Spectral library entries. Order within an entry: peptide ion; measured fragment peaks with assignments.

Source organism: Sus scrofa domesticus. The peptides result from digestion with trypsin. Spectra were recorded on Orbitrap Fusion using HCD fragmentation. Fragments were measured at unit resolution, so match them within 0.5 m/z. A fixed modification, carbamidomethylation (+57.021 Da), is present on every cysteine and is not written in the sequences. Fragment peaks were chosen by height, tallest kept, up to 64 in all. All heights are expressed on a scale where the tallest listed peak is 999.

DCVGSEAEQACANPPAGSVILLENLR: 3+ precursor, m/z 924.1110
mass=133.06;height=109
mass=136.04;height=42
mass=169.13;height=49
mass=185.16;height=54
mass=204.15;height=51
mass=217.15;height=45
mass=254.04;height=42
mass=266.11;height=43
mass=276.07;height=105 = b2
mass=284.25;height=84
mass=313.24;height=56
mass=323.38;height=52
mass=328.98;height=49
mass=341.04;height=77
mass=341.87;height=44
mass=345.37;height=54
mass=346.20;height=68
mass=375.20;height=75
mass=402.60;height=42 = y3
mass=410.39;height=52
mass=417.61;height=44
mass=458.50;height=44
mass=491.39;height=50
mass=501.37;height=53 = b5-H2O
mass=509.55;height=52
mass=524.50;height=68
mass=526.44;height=60
mass=531.44;height=97 = y4
mass=561.28;height=60
mass=572.65;height=70
mass=576.36;height=44
mass=595.41;height=57
mass=622.48;height=52
mass=630.70;height=62
mass=641.87;height=90 = y12++
mass=644.60;height=93 = y5
mass=674.59;height=43
mass=690.32;height=999 = y13++
mass=691.22;height=118
mass=719.61;height=58 = b7
mass=745.20;height=50
mass=757.73;height=135 = y6
mass=758.88;height=48 = y6 13C
mass=766.20;height=48
mass=829.82;height=56
mass=870.80;height=166 = y7
mass=871.74;height=47 = y7 13C
mass=970.18;height=76
mass=977.70;height=56
mass=1005.82;height=56
mass=1047.65;height=65 = b10
mass=1048.58;height=47 = b10 13C
mass=1056.77;height=59 = y9
mass=1057.92;height=47 = y9 13C
mass=1113.99;height=97 = y10
mass=1114.87;height=80 = y10 13C
mass=1185.04;height=71 = y11
mass=1186.01;height=43 = y11 13C
mass=1282.13;height=261 = y12
mass=1283.13;height=185 = y12 13C
mass=1362.04;height=43
mass=1379.17;height=195 = y13
mass=1380.26;height=181 = y13 13C
mass=1381.26;height=51
Est. probability: 99%